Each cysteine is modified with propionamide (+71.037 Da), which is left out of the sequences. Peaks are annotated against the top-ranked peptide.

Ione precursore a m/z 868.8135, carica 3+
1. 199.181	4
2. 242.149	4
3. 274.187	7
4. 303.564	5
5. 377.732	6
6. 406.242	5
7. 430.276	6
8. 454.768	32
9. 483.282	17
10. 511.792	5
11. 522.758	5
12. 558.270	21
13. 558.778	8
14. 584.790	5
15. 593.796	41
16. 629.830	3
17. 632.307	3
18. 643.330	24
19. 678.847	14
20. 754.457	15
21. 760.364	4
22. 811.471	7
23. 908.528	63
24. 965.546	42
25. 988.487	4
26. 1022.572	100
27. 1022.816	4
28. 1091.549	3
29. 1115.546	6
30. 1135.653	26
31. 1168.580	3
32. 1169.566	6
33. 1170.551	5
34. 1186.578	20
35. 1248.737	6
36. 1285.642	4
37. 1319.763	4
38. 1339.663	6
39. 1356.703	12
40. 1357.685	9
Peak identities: 274.187 [y2]; 430.276 [y4]; 754.457 [y7]; 377.732 [y7^2+]; 811.471 [y8]; 406.242 [y8^2+]; 908.528 [y9]; 454.768 [y9^2+]; 965.546 [y10]; 483.282 [y10^2+]; 1022.572 [y11]; 511.792 [y11^2+]; 1135.653 [y12]; 1248.737 [y13]; 1319.763 [y14]; 632.307 [b7]; 760.364 [b8]; 1115.546 [b12]; 1186.578 [b13]; 1285.642 [b14]; 1356.703 [b15]; 1168.580 [b13-H2O]; 1169.566 [b13-NH3]; 1339.663 [b15-NH3]; 242.149 [int(LQ)]
Suggested sequence: GM[Oxidation]GSGLLQNLGAAVAILGGPGPVQGVVR, high, 99%
Modified residues: oxidation on M2
Molecular formula: C113H194N34O34S
Share of listed intensity explained: 73%
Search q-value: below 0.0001
Source protein: Copper chaperone for superoxide dismutase (CCS, E1BE86)
Protein's organism: Bos taurus
Residues whose order the peaks leave open: G1-L7, N9-A12, P22-Q24, G25-V26, V27-R28

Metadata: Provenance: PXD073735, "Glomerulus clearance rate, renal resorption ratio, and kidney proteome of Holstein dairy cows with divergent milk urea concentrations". Sample species: Bos taurus. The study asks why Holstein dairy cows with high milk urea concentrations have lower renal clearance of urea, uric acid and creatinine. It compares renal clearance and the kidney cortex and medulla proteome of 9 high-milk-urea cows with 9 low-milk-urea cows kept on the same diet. Sample conditions: strain: German Holstein; material: kidney cortex and medulla; medium: total mixed ration, 15% crude protein. Digested with trypsin. Run on Q Exactive HF.